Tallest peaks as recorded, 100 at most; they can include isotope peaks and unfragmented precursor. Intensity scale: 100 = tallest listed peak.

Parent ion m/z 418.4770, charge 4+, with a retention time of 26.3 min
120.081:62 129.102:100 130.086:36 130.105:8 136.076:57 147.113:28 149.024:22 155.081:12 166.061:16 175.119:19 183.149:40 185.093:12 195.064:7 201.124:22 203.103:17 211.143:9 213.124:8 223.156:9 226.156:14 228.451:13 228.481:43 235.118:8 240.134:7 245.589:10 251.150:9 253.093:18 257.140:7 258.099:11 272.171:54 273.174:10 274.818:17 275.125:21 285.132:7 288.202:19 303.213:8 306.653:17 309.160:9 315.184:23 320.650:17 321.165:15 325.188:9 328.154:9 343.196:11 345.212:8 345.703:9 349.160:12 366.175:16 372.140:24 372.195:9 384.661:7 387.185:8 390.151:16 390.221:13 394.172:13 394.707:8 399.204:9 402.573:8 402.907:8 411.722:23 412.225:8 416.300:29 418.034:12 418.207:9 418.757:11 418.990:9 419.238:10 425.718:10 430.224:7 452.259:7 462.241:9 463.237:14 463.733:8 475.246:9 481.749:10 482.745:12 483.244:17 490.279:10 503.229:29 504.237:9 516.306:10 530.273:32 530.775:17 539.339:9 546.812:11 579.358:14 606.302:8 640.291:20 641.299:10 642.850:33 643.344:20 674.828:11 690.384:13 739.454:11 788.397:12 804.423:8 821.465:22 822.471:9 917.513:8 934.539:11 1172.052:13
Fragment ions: y1-H2O at 129.10, Imm-Y at 136.08, y1-NH3 at 130.09, b4 at 503.23, y3 at 416.30, y1 at 147.11, b3-H2O at 372.14, y6 at 821.47, b2 at 275.13, b5 at 640.29, b5²⁺ at 320.65, internal HDI at 366.18, b3 at 390.15, y4 at 579.36, y9³⁺ at 390.22, y5-NH3 at 690.38, b8²⁺ at 482.75, y7 at 934.54, y8²⁺ at 516.31, b5+i at 641.30, b7²⁺ at 425.72, internal PIN at 325.19, y6+i at 822.47, internal HPIN at 462.24, b4+i at 504.24, y5-NH3²⁺ at 345.70, y2 at 303.21, y1-H2O+i at 130.11, y6-NH3 at 804.42, y7-NH3 at 917.51
Top hit: HHDIHPINQYLRK - firm, 99%
Modifications: none
Calculated monoisotopic mass: 1669.8801 Da
Organism: Homo sapiens
Measured neutral mass: 1669.879 Da

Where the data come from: The sample derives from Homo sapiens. Sample conditions: strain: HEK-293T; material: nuclear extract; extract: mNeonGreen-Trap immunoprecipitation. For digestion, trypsin was used. Precursors were fragmented using HCD; instrument: Orbitrap Exploris 480.